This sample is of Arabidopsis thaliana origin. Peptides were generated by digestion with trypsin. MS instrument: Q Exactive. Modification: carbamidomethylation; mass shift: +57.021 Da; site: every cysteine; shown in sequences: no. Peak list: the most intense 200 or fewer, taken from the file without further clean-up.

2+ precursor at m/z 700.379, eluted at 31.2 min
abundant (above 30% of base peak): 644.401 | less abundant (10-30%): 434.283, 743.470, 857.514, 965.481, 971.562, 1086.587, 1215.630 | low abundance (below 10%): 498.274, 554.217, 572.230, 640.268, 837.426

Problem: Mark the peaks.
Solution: y(6)+ (644.401), y(7)+ (743.470), y(8)+ (857.514), y(9)+ (971.562), y(10)+ (1086.587), y(11)+ (1215.630), b(6)-NH3+ (640.268)

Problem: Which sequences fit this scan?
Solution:
* LAEDNNVPLSSIK, probability 99%